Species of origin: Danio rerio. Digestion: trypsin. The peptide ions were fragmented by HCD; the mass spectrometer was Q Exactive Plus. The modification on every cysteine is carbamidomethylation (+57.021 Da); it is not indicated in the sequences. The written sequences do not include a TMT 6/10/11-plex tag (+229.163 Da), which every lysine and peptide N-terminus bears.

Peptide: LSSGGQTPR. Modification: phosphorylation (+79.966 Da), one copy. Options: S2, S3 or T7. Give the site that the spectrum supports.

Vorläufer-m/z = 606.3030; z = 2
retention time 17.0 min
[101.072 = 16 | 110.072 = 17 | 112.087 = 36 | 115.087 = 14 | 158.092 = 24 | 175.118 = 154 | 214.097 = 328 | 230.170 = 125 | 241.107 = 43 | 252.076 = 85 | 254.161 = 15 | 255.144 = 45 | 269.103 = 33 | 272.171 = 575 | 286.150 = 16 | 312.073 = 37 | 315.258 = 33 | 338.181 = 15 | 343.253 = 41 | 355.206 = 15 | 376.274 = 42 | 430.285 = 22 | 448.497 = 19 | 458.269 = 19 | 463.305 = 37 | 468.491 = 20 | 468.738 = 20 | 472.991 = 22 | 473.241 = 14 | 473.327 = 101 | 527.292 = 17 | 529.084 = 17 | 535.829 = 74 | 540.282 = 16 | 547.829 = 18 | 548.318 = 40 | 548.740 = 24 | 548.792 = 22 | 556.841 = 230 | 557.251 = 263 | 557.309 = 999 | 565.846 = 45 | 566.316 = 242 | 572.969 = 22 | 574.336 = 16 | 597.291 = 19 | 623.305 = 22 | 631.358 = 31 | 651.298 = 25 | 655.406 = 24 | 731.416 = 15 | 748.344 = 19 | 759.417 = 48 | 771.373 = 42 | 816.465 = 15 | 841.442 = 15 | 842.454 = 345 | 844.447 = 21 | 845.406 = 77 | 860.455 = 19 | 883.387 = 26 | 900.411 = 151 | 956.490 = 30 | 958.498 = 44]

A fit to b4 at 574.336, b5 at 631.358 and b6 at 759.417 is obtained with T7 and not with S3. Agreement with b2 at 430.285, b5 at 631.358 and b6 at 759.417 is found for T7 but not for S2. T7 carries the modification: LSSGGQT(ph)PR.

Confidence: confident, 99%
Interpreted peaks: 101.072 is imm. Q, 112.087 is imm. R-17, 158.092 is y1-17, 175.118 is y1, 230.170 is tag ion, 254.161 is y2-18, 255.144 is y2-17, 272.171 is y2, 315.258 is a1, 343.253 is b1, 355.206 is y3-98, 430.285 is b2, 540.282 is y5-98, 557.309 is parent-98^2, 574.336 is b4, 597.291 is parent-18^2, 631.358 is b5, 759.417 is b6, 771.373 is y8-98, 842.454 is b7-98